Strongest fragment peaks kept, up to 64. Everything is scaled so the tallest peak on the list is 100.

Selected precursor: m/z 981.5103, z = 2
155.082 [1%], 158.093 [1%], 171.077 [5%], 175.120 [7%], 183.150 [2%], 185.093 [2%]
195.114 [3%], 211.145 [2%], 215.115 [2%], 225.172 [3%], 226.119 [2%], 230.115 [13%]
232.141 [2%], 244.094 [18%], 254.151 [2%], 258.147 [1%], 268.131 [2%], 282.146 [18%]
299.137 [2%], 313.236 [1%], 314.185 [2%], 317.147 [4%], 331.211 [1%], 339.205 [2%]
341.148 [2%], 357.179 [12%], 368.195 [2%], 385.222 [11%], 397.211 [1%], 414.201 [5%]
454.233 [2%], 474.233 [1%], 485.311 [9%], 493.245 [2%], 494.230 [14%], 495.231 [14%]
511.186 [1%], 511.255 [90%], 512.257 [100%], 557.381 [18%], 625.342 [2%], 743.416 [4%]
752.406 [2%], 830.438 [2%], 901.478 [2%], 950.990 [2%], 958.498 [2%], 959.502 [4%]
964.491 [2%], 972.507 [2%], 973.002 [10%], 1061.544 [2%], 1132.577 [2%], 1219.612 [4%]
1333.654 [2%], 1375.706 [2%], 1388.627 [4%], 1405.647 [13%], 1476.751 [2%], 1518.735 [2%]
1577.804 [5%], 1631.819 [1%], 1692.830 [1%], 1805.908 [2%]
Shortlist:
1. RLN[Deamidated]TTGVSAGC[Carbamidomethyl]TADLLVGR (confidence 0.98)
Mods: deamidation on N3 and carbamidomethylation on C11; Elemental formula: C80H140N26O29S; Calculated mass: 1961.0000 Da; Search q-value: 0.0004; Residues the ladder does not order: G6-V7, C11-D14
What each peak is: y1-NH3 at 158.09, y1 at 175.12, y2-NH3 at 215.12, y2 at 232.14, int(TGV) at 258.15, y3-NH3 at 314.19, y3 at 331.21, b3-NH3 at 368.20, b3 at 385.22, y5 at 557.38, b7 at 743.42, b8 at 830.44, b9 at 901.48, b10 at 958.50, parent-H2O(2+) at 972.51, parent-NH3(2+) at 973.00, y10 at 1061.54, y11 at 1132.58, y12 at 1219.61, y14 at 1375.71, b14-NH3 at 1388.63, b14 at 1405.65, y15 at 1476.75, b15 at 1518.74, y16 at 1577.80, b16 at 1631.82, y17 at 1692.83, y18 at 1805.91

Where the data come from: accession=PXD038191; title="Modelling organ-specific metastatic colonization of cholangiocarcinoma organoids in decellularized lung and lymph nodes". The biological source of the sample is Homo sapiens. The sample: material: decellularized lung tissue. Digestion of the proteins employed trypsin. Instrument: Orbitrap Fusion Lumos (fragmentation by HCD).